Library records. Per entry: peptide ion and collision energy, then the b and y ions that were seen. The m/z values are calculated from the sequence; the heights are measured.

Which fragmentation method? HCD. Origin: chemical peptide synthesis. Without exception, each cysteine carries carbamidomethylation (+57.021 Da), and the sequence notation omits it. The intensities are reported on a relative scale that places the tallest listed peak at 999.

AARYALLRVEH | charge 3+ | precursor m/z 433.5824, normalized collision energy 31
156.077 669 y1+
267.145 20 b5++
285.119 40 y2+
299.183 40 b3+
327.190 20 y5++
383.732 30 y6++
384.188 30 y3+
419.251 40 y7++
458.280 190 b8++
462.246 30 b4+
500.782 40 y8++
507.814 60 b9++
533.283 160 b5+
540.289 60 y4+
572.335 999 b10++
578.833 10 y9++
614.352 30 y10++
646.367 110 b6+
653.373 80 y5+
759.451 20 b7+
766.457 30 y6+
837.494 10 y7+

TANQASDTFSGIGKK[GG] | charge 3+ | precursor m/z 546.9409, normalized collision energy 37
131.081 10 y1++
173.092 250 b2+
261.156 519 y1+
280.182 50 y4++
287.135 100 b3+
352.208 10 y6++
389.251 559 y2+
415.194 150 b4+
446.272 999 y3+
486.231 130 b5+
559.356 340 y4+
573.263 40 b6+
616.378 450 y5+
688.290 70 b7+
703.410 589 y6+
789.337 70 b8+
850.478 90 y7+
951.526 30 y8+
1066.553 10 y9+
1153.585 30 y10+
1224.622 20 y11+

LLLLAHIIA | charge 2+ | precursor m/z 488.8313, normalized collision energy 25
203.139 70 y2+
227.175 789 b2+
331.223 40 b6++
340.259 180 b3+
375.747 80 y7++
387.765 120 b7++
432.289 20 y8++
444.307 30 b8++
453.282 70 y4+
453.344 10 b4+
524.319 140 y5+
524.381 10 b5+
637.403 270 y6+
661.440 380 b6+
750.487 999 y7+
774.524 370 b7+
863.571 120 y8+
887.608 50 b8+

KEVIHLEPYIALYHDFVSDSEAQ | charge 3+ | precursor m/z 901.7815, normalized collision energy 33
147.076 999 y1+
218.114 672 y2+
258.145 109 b2+
304.182 54 b5++
357.213 200 b3+
360.724 54 b6++
425.245 327 b7++
470.297 400 b4+
473.771 164 b8++
555.303 400 b9++
607.356 618 b5+
611.845 418 b10++
647.364 490 b11++
703.906 182 b12++
720.440 618 b6+
785.437 73 b13++
849.483 999 b7+
853.967 145 b14++
911.480 654 b15++
985.015 672 b16++
1034.549 981 b17++
1078.065 254 b18++
1109.599 182 b9+
1135.578 563 b19++
1179.094 400 b20++
1222.683 182 b10+
1243.616 454 b21++
1279.134 291 b22++
1293.720 109 b11+
1406.804 91 b12+

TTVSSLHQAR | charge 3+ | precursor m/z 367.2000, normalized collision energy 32
175.119 529 y1+
203.103 200 b2+
246.156 190 y2+
256.140 659 y4++
312.682 130 y5++
356.198 230 y6++
374.215 629 y3+
399.714 519 y7++
511.274 969 y4+
624.358 300 y5+
711.390 410 y6+
798.422 999 y7+

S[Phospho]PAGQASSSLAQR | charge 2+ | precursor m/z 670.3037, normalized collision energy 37
175.119 170 y1+
265.058 120 b2+
303.178 60 y2+
336.096 130 b3+
374.215 80 y3+
487.299 50 y4+
574.331 120 y5+
586.805 20 y12++
661.363 200 y6+
748.395 500 y7+
819.432 609 y8+
947.490 170 y9+
1004.512 999 y10+
1075.549 160 y11+

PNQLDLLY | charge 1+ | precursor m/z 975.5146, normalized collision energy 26
212.103 120 b2+
340.162 589 b3+
453.246 400 b4+
568.273 999 b5+
681.357 819 b6+
794.441 649 b7+